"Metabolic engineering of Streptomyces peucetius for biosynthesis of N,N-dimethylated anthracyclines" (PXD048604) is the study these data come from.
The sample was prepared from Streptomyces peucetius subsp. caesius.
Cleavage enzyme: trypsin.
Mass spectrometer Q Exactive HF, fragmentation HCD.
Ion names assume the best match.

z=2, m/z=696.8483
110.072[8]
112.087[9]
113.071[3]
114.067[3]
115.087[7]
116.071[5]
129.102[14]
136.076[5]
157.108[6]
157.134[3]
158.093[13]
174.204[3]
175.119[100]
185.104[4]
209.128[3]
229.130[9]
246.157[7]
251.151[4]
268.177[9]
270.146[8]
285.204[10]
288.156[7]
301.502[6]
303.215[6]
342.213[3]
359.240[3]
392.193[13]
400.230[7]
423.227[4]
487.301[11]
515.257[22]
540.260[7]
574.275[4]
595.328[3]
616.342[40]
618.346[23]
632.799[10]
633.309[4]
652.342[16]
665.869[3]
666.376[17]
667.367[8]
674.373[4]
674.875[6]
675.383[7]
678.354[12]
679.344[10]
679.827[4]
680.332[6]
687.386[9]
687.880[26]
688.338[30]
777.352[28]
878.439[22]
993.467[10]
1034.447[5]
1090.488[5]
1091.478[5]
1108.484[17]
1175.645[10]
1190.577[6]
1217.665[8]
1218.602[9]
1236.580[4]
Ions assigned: 175.119: y1, 246.157: y2, 359.240: y3, 487.301: y4, 616.342: y5, 878.439: y7, 993.467: y8, 1108.484: y9, 632.799: y10++, 285.204: b2, 400.230: b3, 515.257: b4, 777.352: b6, 1034.447: b8, 574.275: b9++, 157.108: y1-H2O, 158.093: y1-NH3, 229.130: y2-NH3, 342.213: y3-NH3, 1090.488: y9-H2O, 1091.478: y9-NH3, 268.177: b2-NH3, 688.338: prec-NH3++, 112.087: immonium R-NH3
Candidate: KRDDFDEQLAR
Match confidence: 0.99
Modified residues: none | Elemental formula: C58H93N19O21 | Precursor error: +1.9 ppm | Backbone bonds with an ion: 9 of 10 | Protein: Geranylgeranyl reductase family protein (OGH68_21175, A0ABY6I9P1) | Residues: 107-117 | Protein's organism: Streptomyces peucetius | Neutral mass: 1391.682 Da | Order taken from the database: F5-D6